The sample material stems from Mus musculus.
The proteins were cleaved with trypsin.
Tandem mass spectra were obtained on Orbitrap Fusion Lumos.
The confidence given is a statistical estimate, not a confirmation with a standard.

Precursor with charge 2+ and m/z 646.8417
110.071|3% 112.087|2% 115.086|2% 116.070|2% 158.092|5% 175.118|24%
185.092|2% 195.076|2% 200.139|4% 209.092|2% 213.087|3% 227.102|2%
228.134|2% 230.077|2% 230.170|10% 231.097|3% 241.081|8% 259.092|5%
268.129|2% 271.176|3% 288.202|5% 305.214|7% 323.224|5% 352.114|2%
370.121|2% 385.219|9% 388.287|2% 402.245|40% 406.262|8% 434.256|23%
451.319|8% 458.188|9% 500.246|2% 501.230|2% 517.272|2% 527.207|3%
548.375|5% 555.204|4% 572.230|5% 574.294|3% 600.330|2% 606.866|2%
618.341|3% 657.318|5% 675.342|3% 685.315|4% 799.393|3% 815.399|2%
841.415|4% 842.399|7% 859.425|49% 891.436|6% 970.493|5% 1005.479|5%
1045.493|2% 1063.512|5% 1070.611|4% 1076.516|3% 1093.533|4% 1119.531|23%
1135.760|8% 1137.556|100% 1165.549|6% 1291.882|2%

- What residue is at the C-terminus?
  Arginine (R).

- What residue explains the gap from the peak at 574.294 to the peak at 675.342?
  A gap of 101.048 fits threonine (T), residue mass 101.048.

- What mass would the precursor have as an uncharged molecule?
  Evaluating 2 × (m/z − 1.00728) gives 1291.669 Da.

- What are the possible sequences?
  [TMTpro]-EPSTGDNIR
Match probability: 0.99

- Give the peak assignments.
    175.12 y1
  288.20 y2
  402.25 y3
  517.27 y4
  574.29 y5
  675.34 y6
  859.43 y8
  434.26 b1
  618.34 b3
  891.44 b6
  1005.48 b7
  158.09 y1-NH3
  271.18 y2-NH3
  385.22 y3-NH3
  500.25 y4-NH3
  841.42 y8-H2O
  842.40 y8-NH3
  600.33 b3-H2O
  406.26 a1
  185.09 internal PS
  200.14 internal NI-CO
  228.13 internal NI
  230.08 internal DN
  458.19 internal PSTGD
  572.23 internal PSTGDN
  112.09 Imm-R-NH3
  305.21 tag ion

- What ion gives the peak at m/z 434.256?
  The peak at m/z 434.256 is assigned to b1, which represents the first residue (E), charge 1+.

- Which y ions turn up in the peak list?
  y1, y2, y3, y4, y5, y6 and y8.

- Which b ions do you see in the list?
  b1, b3, b6 and b7.

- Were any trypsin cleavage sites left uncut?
  Zero.